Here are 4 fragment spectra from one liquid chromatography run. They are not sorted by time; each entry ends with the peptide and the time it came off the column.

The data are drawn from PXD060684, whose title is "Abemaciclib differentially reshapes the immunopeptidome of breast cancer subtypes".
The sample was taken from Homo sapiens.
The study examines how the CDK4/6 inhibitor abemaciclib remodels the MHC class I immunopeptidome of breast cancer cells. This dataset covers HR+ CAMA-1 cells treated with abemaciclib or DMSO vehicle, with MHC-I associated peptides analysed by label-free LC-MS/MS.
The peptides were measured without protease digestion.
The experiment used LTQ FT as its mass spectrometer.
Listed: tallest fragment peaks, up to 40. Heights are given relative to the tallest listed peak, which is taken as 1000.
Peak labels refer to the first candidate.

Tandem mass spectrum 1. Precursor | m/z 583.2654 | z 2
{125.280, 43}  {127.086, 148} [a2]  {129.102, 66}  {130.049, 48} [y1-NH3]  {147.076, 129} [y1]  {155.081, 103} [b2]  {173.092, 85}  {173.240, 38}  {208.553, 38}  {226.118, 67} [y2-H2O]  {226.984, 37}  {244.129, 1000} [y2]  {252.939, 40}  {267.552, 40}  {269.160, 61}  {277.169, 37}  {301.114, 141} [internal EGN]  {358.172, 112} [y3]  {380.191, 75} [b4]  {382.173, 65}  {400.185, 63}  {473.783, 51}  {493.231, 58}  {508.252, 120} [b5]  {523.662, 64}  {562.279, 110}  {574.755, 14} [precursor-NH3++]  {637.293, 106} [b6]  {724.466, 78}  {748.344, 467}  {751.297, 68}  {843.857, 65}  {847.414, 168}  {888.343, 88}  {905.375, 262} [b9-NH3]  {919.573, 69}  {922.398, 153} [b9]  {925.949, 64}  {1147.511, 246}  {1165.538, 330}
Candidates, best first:
* GPPQQEGNNPQ	confident
Recorded at 11.6 min

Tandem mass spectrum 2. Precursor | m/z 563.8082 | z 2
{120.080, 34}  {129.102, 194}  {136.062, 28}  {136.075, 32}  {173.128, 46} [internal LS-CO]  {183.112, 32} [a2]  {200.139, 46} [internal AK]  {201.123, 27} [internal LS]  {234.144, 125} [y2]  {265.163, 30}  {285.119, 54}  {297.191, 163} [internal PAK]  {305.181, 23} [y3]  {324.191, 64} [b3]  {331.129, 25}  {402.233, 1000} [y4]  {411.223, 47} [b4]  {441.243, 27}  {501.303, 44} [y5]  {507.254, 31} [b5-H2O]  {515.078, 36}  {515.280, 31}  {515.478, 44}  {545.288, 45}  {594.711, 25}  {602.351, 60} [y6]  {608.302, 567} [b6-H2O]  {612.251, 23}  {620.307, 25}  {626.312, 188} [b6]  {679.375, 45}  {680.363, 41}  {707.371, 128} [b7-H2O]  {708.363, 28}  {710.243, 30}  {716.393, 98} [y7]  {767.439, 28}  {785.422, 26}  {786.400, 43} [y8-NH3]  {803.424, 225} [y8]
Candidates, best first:
* [-17.0265]-QVLSNTVPAKS	confident
Recorded at 51.4 min

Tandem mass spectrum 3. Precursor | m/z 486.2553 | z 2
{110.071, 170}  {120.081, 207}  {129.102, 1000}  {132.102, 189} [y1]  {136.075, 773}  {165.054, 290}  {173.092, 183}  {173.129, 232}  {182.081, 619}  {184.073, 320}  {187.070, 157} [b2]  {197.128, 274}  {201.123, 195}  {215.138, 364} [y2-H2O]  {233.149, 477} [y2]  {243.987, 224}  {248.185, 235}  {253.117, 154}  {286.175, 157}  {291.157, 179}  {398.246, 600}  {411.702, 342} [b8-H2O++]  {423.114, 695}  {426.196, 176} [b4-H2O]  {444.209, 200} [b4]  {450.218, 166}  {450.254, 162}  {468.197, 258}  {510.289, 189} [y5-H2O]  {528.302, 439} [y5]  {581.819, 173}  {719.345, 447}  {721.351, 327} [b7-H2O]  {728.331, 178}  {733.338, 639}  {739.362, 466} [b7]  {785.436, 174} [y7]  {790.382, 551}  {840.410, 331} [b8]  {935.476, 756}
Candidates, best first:
* GEKEPPTTL	confident
Recorded at 33.4 min

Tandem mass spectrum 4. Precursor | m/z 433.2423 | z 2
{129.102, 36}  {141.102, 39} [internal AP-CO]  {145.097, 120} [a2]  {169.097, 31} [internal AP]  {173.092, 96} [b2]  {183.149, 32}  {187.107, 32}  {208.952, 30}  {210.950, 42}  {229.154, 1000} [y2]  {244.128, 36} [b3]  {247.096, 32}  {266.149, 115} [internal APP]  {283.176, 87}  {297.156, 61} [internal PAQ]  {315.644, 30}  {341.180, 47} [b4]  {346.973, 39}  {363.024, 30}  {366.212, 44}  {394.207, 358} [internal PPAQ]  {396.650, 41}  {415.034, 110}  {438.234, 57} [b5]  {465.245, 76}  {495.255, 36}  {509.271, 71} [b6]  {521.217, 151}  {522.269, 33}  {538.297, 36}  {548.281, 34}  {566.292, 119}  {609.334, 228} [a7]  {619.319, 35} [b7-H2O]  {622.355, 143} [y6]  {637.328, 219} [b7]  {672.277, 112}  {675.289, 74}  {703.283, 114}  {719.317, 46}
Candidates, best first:
* TAAPPAQPL	confident
Recorded at 43.3 min